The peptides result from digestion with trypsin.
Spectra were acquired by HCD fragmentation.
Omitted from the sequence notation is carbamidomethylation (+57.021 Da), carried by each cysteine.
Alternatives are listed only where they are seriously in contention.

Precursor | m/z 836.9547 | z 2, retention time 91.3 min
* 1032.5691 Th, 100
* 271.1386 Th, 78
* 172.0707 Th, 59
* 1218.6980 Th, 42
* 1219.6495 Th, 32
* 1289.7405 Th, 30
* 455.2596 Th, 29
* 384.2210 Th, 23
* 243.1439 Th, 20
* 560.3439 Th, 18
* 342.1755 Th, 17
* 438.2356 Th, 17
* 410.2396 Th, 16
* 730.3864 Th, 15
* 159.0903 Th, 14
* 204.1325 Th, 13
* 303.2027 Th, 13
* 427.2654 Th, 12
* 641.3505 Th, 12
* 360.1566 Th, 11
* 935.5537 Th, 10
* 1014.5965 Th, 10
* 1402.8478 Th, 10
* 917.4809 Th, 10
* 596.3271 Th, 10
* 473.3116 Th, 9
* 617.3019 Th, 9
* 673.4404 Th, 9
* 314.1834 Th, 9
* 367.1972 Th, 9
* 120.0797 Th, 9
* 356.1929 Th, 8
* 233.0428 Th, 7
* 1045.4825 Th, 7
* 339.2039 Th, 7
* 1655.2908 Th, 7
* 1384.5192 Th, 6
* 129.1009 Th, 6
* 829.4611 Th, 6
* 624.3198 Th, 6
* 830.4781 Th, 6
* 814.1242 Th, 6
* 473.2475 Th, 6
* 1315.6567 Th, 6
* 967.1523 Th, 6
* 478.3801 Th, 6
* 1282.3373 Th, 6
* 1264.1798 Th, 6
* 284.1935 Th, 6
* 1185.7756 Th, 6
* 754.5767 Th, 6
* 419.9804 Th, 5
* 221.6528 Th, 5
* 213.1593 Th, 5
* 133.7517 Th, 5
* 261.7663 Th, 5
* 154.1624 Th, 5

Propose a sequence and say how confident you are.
{"GNVLAWPDFLSGIVGK": 0.99}

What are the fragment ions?
1032.5691 = y10 | 271.1386 = b3 | 172.0707 = b2 | 455.2596 = b5 | 384.2210 = b4 | 243.1439 = a3 | 560.3439 = y6 | 438.2356 = b5-NH3 | 159.0903 = W immonium | 204.1325 = y2 | 303.2027 = y3 | 427.2654 = a5 | 641.3505 = b6 | 360.1566 = PDF internal | 473.3116 = y5 | 367.1972 = b4-NH3 | 120.0797 = F immonium | 129.1009 = y1-H2O | 624.3198 = b6-NH3 | 284.1935 = VLA internal | 213.1593 = VL internal

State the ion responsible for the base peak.
Identity of m/z 1032.5691: y10 - the last 10 residues (PDFLSGIVGK), charge 1+.

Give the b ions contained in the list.
b2, b3, b4, b5 and b6.

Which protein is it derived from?
Sushi, von Willebrand factor type A, EGF and pentraxin domain-containing protein 1 (SVEP1, Q4LDE5), residues 1603 to 1618.